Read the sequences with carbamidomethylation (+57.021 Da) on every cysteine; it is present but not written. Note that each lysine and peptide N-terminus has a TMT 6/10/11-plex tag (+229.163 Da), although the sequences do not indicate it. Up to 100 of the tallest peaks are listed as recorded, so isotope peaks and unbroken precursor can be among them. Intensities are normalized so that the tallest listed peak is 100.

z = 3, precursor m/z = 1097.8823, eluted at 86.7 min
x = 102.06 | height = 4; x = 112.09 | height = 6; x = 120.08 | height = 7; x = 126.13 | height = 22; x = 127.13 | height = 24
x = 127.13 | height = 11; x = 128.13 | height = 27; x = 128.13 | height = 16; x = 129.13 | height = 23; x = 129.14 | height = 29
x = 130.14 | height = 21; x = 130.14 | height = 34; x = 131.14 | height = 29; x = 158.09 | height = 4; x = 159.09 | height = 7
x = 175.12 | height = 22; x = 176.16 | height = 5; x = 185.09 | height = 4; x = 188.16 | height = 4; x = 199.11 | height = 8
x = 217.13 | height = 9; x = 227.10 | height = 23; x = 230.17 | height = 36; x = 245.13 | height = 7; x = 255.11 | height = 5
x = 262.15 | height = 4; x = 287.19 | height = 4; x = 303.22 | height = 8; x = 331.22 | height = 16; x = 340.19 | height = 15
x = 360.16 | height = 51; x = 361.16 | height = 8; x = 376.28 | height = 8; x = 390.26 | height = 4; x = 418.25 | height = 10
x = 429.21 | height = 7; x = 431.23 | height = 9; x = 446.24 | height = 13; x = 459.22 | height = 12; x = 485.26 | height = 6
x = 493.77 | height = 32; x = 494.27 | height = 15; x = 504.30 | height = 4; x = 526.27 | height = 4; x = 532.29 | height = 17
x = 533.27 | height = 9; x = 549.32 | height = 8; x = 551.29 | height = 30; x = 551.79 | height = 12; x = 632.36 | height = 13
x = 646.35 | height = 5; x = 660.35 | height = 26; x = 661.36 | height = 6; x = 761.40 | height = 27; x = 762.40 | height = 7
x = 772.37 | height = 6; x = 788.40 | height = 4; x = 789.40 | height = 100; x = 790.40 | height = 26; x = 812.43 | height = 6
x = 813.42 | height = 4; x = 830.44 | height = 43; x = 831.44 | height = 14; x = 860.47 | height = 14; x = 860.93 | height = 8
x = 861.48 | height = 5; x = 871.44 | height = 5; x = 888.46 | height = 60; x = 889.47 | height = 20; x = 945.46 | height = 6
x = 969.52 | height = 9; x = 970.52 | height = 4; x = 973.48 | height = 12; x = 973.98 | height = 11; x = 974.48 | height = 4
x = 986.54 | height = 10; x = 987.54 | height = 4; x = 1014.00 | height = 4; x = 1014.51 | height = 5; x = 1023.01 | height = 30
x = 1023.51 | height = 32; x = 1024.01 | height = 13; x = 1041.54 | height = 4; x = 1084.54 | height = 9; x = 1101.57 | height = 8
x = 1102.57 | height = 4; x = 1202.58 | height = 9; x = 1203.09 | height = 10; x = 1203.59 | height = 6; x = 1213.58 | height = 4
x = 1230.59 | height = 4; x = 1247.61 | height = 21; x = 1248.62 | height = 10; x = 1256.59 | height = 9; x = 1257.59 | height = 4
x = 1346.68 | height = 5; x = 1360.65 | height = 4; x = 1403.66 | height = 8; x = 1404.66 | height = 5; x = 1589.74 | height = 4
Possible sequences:
#1 TSNQEVPFDVPELWFGDDRPSLSPSSR 99%
Modified residues: only the fixed ones
Formula: C143[13C]4H220N37[15N]O48
Theoretical neutral mass: 3290.6047 Da
Mass error: +6.2 ppm
Explained intensity: 94%
Protein: Leucine-rich PPR motif-containing protein, mitochondrial (Lrpprc, Q6PB66)
Location: 1001-1027
Residues the ladder does not order: P7-D9, P11-D17, P20-S21, P24-S25
Assigned peaks: [(175.12, "y1"), (262.15, "y2"), (446.24, "y4"), (533.27, "y5"), (646.35, "y6"), (830.44, "y8"), (986.54, "y9"), (493.77, "y9++"), (1101.57, "y10"), (551.29, "y10++"), (973.48, "y17++"), (1023.01, "y18++"), (1202.58, "y21++"), (331.22, "b1"), (418.25, "b2"), (532.29, "b3"), (660.35, "b4"), (789.40, "b5"), (888.46, "b6"), (1247.61, "b9"), (1346.68, "b10"), (158.09, "y1-NH3"), (245.13, "y2-NH3"), (429.21, "y4-NH3"), (812.43, "y8-H2O"), (813.42, "y8-NH3"), (969.52, "y9-NH3"), (485.26, "y9-NH3++"), (1084.54, "y10-NH3"), (1256.59, "y12-NH3"), (1403.66, "y13-NH3"), (1589.74, "y14-NH3"), (1014.00, "y18-H2O++"), (772.37, "b5-NH3"), (871.44, "b6-NH3"), (1230.59, "b9-NH3"), (303.22, "a1"), (390.26, "a2"), (504.30, "a3"), (632.36, "a4"), (761.40, "a5"), (860.47, "a6"), (185.09, "internal-PS"), (199.11, "internal-PE-CO"), (227.10, "internal-PE"), (340.19, "internal-PEL"), (360.16, "internal-PFD"), (459.22, "internal-VPFD"), (526.27, "internal-PELW"), (102.06, "imm E"), (112.09, "imm R-NH3"), (120.08, "imm F"), (159.09, "imm W"), (230.17, "whole tag"), (126.13, "reporter ion"), (127.13, "reporter ion"), (127.13, "reporter ion"), (128.13, "reporter ion"), (128.13, "reporter ion"), (129.13, "reporter ion"), (129.14, "reporter ion"), (130.14, "reporter ion"), (130.14, "reporter ion"), (131.14, "reporter ion"), (361.16, "internal-PFD M+1"), (494.27, "y9++ M+1"), (551.79, "y10++ M+1"), (661.36, "b4 M+1"), (762.40, "a5 M+1"), (790.40, "b5 M+1"), (831.44, "y8 M+1"), (889.47, "b6 M+1"), (970.52, "y9-NH3 M+1"), (973.98, "y17++ M+1"), (974.48, "y17++ M+2"), (987.54, "y9 M+1"), (1014.51, "y18-H2O++ M+1"), (1023.51, "y18++ M+1"), (1024.01, "y18++ M+2"), (1102.57, "y10 M+1"), (1203.09, "y21++ M+1"), (1203.59, "y21++ M+2"), (1248.62, "b9 M+1"), (1257.59, "y12-NH3 M+1"), (1404.66, "y13-NH3 M+1")]

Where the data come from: Species sampled: Mus musculus. The sample: material: skeletal muscle. Protease: trypsin. Spectrometer: Q Exactive HF.